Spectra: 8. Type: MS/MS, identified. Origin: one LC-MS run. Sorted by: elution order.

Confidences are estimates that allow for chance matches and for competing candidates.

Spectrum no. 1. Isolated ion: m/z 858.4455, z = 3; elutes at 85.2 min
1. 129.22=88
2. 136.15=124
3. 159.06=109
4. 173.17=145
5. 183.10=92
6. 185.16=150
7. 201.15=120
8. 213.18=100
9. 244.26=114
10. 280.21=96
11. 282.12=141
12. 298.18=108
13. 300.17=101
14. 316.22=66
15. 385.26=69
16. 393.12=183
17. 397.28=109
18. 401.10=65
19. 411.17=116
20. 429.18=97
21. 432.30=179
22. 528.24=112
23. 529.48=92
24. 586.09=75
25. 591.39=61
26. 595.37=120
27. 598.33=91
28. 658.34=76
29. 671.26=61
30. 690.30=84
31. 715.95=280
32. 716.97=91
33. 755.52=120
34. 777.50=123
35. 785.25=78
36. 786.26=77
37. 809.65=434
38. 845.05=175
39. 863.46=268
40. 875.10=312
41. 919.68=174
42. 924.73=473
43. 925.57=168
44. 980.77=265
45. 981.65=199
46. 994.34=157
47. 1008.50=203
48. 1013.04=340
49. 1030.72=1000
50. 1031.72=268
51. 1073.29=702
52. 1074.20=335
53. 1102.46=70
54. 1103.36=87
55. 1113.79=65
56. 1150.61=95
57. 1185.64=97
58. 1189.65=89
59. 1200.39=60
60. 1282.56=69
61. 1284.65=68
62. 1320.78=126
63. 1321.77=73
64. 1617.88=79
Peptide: [-17.0265]-QSTEPSIVMPSIGLSAEPPAPKEPK
Conf.: very high, 99%
Monoisotopic mass: 2572.3095 Da; Mass error: +2.0 ppm; Protein match: Microtubule-associated protein 2 (Map2, P20357)
Matched peaks:
| m/z | ion |
|---|---|
| 1073.29 | y21 2+ |
| 924.73 | y18 2+ |
| 809.65 | y16 2+ |
| 875.10 | y17 2+ |
| 715.95 | y21 3+ |
| 863.46 | y8 |
| 432.30 | y8 2+ |
| 282.12 | b3-H2O |
| 1320.78 | y13 |
| 595.37 | b6-H2O |
| 411.17 | b4-H2O |
| 244.26 | y2 |
| 300.17 | b3 |
| 429.18 | b4 |
| 1150.61 | y11 |
| 598.33 | y5 |
| 129.22 | y1-H2O |
| 1617.88 | y16 |
| 1321.77 | y13 isotope |
| 401.10 | a4 |

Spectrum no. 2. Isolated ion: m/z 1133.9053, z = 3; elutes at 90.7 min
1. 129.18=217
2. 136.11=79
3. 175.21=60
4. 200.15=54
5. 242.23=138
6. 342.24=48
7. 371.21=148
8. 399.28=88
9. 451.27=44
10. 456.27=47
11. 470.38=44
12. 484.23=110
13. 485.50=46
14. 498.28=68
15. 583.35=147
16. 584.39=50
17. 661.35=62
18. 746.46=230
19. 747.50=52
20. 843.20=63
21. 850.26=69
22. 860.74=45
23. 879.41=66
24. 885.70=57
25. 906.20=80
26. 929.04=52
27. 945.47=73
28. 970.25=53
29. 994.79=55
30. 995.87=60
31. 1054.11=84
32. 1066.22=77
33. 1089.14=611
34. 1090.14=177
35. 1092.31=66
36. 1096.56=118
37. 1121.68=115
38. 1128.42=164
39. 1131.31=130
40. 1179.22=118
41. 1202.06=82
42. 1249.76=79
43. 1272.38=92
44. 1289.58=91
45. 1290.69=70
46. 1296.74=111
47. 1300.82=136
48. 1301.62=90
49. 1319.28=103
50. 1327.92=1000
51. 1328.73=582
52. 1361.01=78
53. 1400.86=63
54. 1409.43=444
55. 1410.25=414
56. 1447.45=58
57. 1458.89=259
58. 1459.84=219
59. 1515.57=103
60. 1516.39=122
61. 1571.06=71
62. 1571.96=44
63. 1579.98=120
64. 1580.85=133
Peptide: LKEIVYPSIDESHWLSNVDGTHWLEYIR
Conf.: very high, 99%
Monoisotopic mass: 3398.6935 Da; Mass error: +0.2 ppm; Protein match: Phosphatidylinositol-3-phosphate phosphatase MTMR1 (Mtmr1, Q9Z2C4)
Matched peaks:
| m/z | ion |
|---|---|
| 1327.92 | y22 2+ |
| 1409.43 | y23 2+ |
| 1458.89 | y24 2+ |
| 746.46 | b6 |
| 371.21 | b3 |
| 583.35 | b5 |
| 242.23 | b2 |
| 1579.98 | y26 2+ |
| 1096.56 | y27 3+ |
| 1179.22 | y19 2+ |
| 1121.68 | y18 2+ |
| 484.23 | b4 |
| 1515.57 | y25 2+ |
| 1289.58 | y10 |
| 906.20 | b15 2+ |
| 136.11 | imm(Y) |
| 945.47 | y15 2+ |
| 1290.69 | y10 isotope |
| 879.41 | y6 |
| 175.21 | y1 |
| 747.50 | b6 isotope |
| 584.39 | b5 isotope |
| 456.27 | a4 |
| 451.27 | y3 |

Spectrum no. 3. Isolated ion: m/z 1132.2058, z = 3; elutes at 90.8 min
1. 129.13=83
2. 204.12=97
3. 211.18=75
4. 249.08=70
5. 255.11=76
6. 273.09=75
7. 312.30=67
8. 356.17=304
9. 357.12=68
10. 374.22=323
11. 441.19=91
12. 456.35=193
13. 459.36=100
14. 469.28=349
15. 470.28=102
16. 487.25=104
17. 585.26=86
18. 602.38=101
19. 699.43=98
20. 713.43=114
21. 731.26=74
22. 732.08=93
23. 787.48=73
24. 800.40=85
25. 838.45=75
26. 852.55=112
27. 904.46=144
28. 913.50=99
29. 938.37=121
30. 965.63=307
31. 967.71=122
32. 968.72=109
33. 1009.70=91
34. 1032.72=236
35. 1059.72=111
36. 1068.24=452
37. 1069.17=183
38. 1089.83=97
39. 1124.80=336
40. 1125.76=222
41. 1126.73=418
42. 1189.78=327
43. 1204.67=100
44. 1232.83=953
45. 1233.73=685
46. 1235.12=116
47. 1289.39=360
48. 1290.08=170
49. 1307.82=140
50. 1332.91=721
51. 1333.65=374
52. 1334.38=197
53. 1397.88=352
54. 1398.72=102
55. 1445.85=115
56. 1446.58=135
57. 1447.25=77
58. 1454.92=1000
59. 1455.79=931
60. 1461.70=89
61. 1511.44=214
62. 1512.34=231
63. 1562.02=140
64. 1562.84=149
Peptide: GSQTIDESLSELAEQMTIEESSSKDNEPIVK
Conf.: very high, 99%
Monoisotopic mass: 3393.5981 Da; Mass error: -0.7 ppm; Protein match: Cyclin-dependent kinase 17 (Cdk17, Q8K0D0)
Matched peaks:
| m/z | ion |
|---|---|
| 1454.92 | y26 2+ |
| 1232.83 | y22 2+ |
| 1332.91 | y24 2+ or y12 |
| 1068.24 | y19 2+ |
| 1289.39 | y23 2+ |
| 469.28 | b5-H2O |
| 1124.80 | y20 2+ |
| 374.22 | b4 |
| 356.17 | b4-H2O |
| 1032.72 | y18 2+ |
| 1511.44 | y27 2+ |
| 456.35 | y4 |
| 1562.02 | y28 2+ |
| 967.71 | b18 2+ |
| 1445.85 | y26-H2O 2+ |
| 713.43 | b7-H2O |
| 487.25 | b5 |
| 602.38 | b6 |
| 459.36 | a5 |
| 913.50 | b9-H2O |
| 699.43 | y6 |
| 1461.70 | y13 |
| 585.26 | y5 or b6-NH3 |
| 800.40 | b8-H2O |
| 129.13 | y1-H2O |
| 255.11 | b3-H2O |
| 838.45 | y15 2+ |
| 273.09 | b3 |
| 731.26 | b7 |

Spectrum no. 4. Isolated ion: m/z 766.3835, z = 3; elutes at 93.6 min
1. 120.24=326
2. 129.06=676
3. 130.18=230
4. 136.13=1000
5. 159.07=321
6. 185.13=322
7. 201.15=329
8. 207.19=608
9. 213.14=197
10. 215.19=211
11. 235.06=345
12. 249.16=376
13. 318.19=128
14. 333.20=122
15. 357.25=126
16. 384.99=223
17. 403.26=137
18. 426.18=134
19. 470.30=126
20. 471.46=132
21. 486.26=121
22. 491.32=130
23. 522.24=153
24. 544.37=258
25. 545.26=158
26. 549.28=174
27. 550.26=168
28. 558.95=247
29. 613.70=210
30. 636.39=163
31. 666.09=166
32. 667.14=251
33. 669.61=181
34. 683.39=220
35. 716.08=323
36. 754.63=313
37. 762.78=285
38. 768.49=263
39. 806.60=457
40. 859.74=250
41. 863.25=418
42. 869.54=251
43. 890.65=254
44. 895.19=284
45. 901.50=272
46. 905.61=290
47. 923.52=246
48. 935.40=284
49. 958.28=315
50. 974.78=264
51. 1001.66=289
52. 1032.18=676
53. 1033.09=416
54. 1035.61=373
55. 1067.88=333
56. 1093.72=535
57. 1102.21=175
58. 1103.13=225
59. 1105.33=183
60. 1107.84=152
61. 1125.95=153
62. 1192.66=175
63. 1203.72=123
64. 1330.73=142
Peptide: YADDSFTSAFVSTVGIDFKVK
Conf.: high, 90%
Monoisotopic mass: 2296.1263 Da; Mass error: +1.0 ppm
Matched peaks:
| m/z | ion |
|---|---|
| 136.13 | imm(Y) |
| 129.06 | y1-H2O |
| 1032.18 | y19 2+ |
| 207.19 | a2 |
| 1093.72 | y10 |
| 806.60 | y7 |
| 235.06 | b2 |
| 1067.88 | y20 2+ |
| 120.24 | imm(F) |
| 958.28 | b9 |
| 905.61 | y8 |
| 974.78 | y18 2+ |
| 544.37 | b10-H2O 2+ |
| 1105.33 | b10 |
| 1192.66 | y11 |
| 636.39 | y5 |
| 357.25 | y3-NH3 |

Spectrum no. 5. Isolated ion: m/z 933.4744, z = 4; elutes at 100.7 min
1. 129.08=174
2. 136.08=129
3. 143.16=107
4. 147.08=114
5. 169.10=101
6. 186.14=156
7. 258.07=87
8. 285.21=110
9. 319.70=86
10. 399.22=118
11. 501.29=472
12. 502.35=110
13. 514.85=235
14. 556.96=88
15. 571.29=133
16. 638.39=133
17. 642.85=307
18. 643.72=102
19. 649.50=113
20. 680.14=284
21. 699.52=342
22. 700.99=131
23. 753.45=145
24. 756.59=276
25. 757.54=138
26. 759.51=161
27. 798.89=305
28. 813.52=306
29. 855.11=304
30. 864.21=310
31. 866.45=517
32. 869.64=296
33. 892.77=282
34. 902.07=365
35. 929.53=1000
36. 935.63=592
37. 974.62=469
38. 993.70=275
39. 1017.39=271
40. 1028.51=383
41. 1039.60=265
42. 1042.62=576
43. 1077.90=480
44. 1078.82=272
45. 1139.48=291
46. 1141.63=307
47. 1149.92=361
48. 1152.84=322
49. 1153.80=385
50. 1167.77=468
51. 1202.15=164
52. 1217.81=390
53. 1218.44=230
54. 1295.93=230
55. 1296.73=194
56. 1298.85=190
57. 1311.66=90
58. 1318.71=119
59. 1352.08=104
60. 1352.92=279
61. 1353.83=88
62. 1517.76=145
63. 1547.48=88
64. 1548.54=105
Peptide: GQVLFDRVCEHLNLLEKDYFGLLFQDHPEQK
Conf.: high, 90%
Monoisotopic mass: 3729.8614 Da; Mass error: +1.9 ppm; Protein match: Band 4.1-like protein 2 (Epb41l2, O70318)
Matched peaks:
| m/z | ion |
|---|---|
| 1077.90 | b27 3+ |
| 501.29 | y4 |
| 1167.77 | y19 2+ |
| 1028.51 | y8 |
| 902.07 | b23 3+ |
| 1149.92 | y28 3+ |
| 699.52 | b12 2+ |
| 864.21 | b22 3+ |
| 642.85 | b11 2+ |
| 1141.63 | y9 |
| 869.64 | b15 2+ |
| 756.59 | b13 2+ |
| 993.70 | b25 3+ |
| 514.85 | y8 2+ |
| 1295.93 | b22 2+ |
| 129.08 | y1-H2O |
| 186.14 | b2 |
| 753.45 | y6 |
| 571.29 | y9 2+ |
| 638.39 | y5 |
| 136.08 | imm(Y) |
| 147.08 | y1 |
| 285.21 | b3 |
| 502.35 | y4 isotope |
| 143.16 | b3 2+ |
| 1352.08 | b23 2+ |
| 169.10 | b2-NH3 |
| 1311.66 | y11 |
| 1547.48 | b26 2+ |
| 258.07 | y2-NH3 |
| 319.70 | y5 2+ |

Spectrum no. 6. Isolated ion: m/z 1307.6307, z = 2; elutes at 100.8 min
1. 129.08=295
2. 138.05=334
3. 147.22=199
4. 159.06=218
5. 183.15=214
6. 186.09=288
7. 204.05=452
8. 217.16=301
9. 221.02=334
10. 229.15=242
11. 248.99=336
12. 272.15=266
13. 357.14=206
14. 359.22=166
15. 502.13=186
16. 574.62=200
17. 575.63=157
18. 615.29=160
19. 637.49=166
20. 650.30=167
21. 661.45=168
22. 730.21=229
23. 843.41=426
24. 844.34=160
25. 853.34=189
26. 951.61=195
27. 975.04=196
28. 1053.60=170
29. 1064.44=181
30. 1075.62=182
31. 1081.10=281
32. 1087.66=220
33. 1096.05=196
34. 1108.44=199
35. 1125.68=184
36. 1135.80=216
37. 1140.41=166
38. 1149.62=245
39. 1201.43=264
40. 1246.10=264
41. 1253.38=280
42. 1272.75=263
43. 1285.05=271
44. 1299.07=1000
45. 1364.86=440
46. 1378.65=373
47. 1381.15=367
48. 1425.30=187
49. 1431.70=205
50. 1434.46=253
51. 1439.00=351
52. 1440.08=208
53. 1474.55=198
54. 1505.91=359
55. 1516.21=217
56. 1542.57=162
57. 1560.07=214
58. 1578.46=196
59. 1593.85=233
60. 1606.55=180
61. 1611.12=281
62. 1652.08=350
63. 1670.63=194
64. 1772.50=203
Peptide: GINDSKDLPEEYLSSIYDEIEGK
Conf.: very high, 99%
Monoisotopic mass: 2613.2334 Da; Mass error: +5.2 ppm; Protein match: Brefeldin A-inhibited guanine nucleotide-exchange protein 2 (Arfgef2, A2A5R2)
Matched peaks:
| m/z | ion |
|---|---|
| 204.05 | y2 |
| 843.41 | b8 |
| 129.08 | y1-H2O |
| 186.09 | y2-H2O |
| 1253.38 | y11 |
| 730.21 | b7 |
| 147.22 | y1 |
| 1474.55 | b13 |
| 853.34 | y7 |
| 1064.44 | y18 2+ |
| 1053.60 | y9 |
| 1140.41 | y10 |
| 844.34 | b8 isotope |
| 615.29 | b6 |

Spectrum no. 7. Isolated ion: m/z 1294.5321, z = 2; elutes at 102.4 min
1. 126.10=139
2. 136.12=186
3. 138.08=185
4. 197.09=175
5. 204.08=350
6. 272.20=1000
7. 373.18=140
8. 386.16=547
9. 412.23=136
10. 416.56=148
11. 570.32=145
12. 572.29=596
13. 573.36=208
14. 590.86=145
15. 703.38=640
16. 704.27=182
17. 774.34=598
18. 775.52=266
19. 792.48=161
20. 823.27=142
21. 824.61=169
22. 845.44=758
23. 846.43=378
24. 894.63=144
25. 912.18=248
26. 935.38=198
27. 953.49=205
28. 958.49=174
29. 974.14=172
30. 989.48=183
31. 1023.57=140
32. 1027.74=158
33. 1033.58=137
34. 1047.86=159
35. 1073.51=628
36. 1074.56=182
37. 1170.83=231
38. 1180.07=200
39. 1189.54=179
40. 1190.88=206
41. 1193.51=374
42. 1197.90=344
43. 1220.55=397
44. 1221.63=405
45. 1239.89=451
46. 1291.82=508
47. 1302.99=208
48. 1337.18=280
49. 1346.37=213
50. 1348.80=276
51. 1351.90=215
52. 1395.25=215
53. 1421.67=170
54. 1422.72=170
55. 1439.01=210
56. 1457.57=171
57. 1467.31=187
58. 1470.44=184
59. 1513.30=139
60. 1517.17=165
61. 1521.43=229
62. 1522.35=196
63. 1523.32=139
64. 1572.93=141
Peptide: YDDEGGGEEDTEAFDIAAMWNPR
Conf.: very high, 99%
Monoisotopic mass: 2587.0445 Da; Mass error: +2.0 ppm; Protein match: Cadherin-20 (Cdh20, Q9Z0M3)
Matched peaks:
| m/z | ion |
|---|---|
| 272.20 | y2 |
| 845.44 | y7 |
| 703.38 | y5 |
| 1073.51 | y9 |
| 774.34 | y6 |
| 572.29 | y4 |
| 386.16 | y3 |
| 1291.82 | y11 |
| 1220.55 | y10 |
| 846.43 | y7 isotope |
| 775.52 | y6 isotope |
| 573.36 | y4 isotope |
| 1074.56 | y9 isotope |
| 704.27 | y5 isotope |
| 958.49 | y8 |
| 823.27 | b8 |
| 1033.58 | y19 2+ |

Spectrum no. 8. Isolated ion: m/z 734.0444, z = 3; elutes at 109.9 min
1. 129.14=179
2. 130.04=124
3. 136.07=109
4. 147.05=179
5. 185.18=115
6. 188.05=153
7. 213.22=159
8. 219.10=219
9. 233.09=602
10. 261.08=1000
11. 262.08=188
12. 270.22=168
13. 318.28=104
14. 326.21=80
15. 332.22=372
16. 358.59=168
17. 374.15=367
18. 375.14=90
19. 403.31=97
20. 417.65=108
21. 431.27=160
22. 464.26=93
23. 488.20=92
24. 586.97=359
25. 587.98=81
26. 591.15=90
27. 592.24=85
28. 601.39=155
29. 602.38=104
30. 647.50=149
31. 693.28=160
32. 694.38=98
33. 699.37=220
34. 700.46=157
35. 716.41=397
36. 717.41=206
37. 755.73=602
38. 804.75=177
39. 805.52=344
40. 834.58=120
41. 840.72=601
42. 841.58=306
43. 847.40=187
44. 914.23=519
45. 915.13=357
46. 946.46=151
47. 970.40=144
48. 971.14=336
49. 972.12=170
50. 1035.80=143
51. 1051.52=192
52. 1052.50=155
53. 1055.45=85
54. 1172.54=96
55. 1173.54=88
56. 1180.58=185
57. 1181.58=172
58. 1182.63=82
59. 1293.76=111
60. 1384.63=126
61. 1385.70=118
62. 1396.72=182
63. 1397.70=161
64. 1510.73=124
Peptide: MELFAVLCIETSHYVAFVK
Conf.: very high, 98%
Monoisotopic mass: 2199.1108 Da; Mass error: +0.3 ppm; Protein match: Ubiquitin carboxyl-terminal hydrolase CYLD (Cyld, Q80TQ2)
Matched peaks:
| m/z | ion |
|---|---|
| 261.08 | b2 |
| 755.73 | y13 2+ |
| 233.09 | a2 |
| 840.72 | y15 2+ |
| 914.23 | y16 2+ |
| 374.15 | b3 |
| 1051.52 | y9 |
| 1180.58 | y10 |
| 1396.72 | y12 |
| 129.14 | y1-H2O |
| 147.05 | y1 |
| 1181.58 | y10 isotope |
| 1397.70 | y12 isotope |
| 1052.50 | y9 isotope |
| 647.50 | y11 2+ or y17 3+ |
| 970.40 | y17 2+ |
| 1293.76 | y11 |
| 136.07 | imm(Y) |
| 464.26 | y4 |
| 375.14 | b3 isotope |
| 591.15 | y10 2+ |

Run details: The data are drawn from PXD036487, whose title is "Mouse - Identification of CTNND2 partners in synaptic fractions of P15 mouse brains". This one is from Mus musculus. The sample: strain: Swiss; material: brain synaptic membrane fraction; time: postnatal day 15. Proteins were cut into peptides with trypsin. MS/MS on Orbitrap Fusion, fragmentation by HCD. The fragment scans are low resolution (about ±0.5 m/z).